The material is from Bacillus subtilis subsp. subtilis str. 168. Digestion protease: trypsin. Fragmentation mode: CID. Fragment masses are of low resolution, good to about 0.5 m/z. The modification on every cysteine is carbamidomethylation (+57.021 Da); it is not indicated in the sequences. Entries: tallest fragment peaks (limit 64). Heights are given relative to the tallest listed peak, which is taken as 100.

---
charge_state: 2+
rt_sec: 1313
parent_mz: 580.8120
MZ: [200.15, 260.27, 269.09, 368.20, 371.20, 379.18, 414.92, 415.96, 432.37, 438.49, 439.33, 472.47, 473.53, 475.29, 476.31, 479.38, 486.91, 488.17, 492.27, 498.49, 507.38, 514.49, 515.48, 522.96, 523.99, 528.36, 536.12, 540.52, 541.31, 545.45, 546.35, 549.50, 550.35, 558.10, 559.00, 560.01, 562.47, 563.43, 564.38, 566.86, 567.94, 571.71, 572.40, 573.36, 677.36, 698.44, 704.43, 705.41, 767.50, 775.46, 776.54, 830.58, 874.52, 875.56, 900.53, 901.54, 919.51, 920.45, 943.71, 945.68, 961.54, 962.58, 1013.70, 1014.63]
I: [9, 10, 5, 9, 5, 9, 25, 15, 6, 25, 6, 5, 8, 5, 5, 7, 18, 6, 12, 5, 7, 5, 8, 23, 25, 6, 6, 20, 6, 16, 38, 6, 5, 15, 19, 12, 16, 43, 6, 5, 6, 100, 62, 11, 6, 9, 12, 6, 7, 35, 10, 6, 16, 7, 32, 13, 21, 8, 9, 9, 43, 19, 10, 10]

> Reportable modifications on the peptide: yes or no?
No reportable modification.

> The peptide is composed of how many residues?
Its length is 11 residues.

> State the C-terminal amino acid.
Lysine, written K.

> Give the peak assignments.
y2 at 260.27, y6 at 704.43, y7 at 775.46, y8 at 874.52, y9 at 961.54, y10(2+) at 545.45, b2 at 200.15, b3-H2O at 269.09, b4-H2O at 368.20, precursor-H2O(2+) at 571.71, y6 isotope at 705.41, y7 isotope at 776.54, y8 isotope at 875.56, y9 isotope at 962.58

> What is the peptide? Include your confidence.
AQSVATDEVLK, very high, 99%

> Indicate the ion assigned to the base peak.
The ion precursor-H2O(2+) accounts for m/z 571.71: the whole peptide after loss of water.